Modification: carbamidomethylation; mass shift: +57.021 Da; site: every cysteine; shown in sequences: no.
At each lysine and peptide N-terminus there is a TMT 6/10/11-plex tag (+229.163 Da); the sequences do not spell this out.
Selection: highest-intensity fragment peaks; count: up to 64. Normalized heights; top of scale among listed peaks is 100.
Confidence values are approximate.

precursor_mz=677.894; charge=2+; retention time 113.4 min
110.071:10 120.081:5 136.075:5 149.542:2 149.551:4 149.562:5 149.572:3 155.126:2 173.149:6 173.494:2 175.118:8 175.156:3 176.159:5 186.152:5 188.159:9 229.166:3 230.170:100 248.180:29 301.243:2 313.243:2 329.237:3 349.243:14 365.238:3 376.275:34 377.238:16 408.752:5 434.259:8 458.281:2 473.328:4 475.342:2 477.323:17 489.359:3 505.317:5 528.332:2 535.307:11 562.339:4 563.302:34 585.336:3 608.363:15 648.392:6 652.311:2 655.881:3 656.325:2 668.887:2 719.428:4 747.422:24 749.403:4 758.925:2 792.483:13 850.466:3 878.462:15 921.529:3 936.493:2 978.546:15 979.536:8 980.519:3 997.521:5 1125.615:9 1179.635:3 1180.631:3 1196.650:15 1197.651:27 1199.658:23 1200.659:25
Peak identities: 376.275 = y1 +K; 477.323 = y2 +T; 608.363 = y3 +M; 792.483 = y5 +LA; 921.529 = y6 +E; 978.546 = y7 +G; 377.238 = b1 +F; 434.259 = b2 +G; 563.302 = b3 +E; 747.422 = b5 +LA; 878.462 = b6 +M; 349.243 = a1; 535.307 = a3; 719.428 = a5; 850.466 = a6; 668.887 = prec-H2O++; 120.081 = imm(F); 230.170 = whole tag
Possible sequences:
1. FGELAMTK | secure
Calculated monoisotopic mass: 1353.7732 Da
Matched intensity: 54%
Backbone bonds with an ion: 6 of 7
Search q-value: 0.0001
Neutral mass: 1353.773 Da

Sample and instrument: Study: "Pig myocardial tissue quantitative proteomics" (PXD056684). The specimen is from Sus scrofa domesticus. Sample details: strain: Large White; material: myocardial tissue. The protease here was trypsin. The mass spectrometer used was Orbitrap Fusion, with HCD as the fragmentation method.